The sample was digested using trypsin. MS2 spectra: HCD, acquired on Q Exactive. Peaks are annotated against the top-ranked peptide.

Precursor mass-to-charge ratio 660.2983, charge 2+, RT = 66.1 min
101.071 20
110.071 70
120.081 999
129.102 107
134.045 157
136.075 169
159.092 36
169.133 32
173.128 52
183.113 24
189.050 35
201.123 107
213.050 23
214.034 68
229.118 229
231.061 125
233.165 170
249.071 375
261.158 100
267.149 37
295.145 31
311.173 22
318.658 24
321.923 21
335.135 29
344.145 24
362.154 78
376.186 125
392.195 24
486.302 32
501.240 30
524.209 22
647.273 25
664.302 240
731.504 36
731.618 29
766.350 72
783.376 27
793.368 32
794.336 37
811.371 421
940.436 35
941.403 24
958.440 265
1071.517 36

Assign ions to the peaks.
* 120.081 = immonium F
* 134.045 = y1
* 136.075 = immonium Y
* 201.123 = int. LD-CO
* 229.118 = int. LD
* 231.061 = y2-H2O
* 233.165 = int. FL-CO
* 249.071 = y2
* 261.158 = int. FL
* 267.149 = int. FF-CO
* 295.145 = int. FF
* 335.135 = int. GNY
* 344.145 = y3-H2O
* 362.154 = y3
* 376.186 = int. FLD
* 501.240 = b4
* 647.273 = b5-NH3
* 664.302 = b5
* 783.376 = a6
* 794.336 = b6-NH3
* 811.371 = b6
* 940.436 = b7-H2O
* 941.403 = b7-NH3
* 958.440 = b7
* 1071.517 = b8

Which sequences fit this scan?
- K[+114.0429]SGNYFFLDD | 99%

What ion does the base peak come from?
The m/z 120.081 peak is immonium F, meaning the immonium ion of phenylalanine.

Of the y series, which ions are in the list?
y1, y2 and y3.

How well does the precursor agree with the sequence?
The theoretical m/z is 660.2988, which gives an error of -0.7 ppm.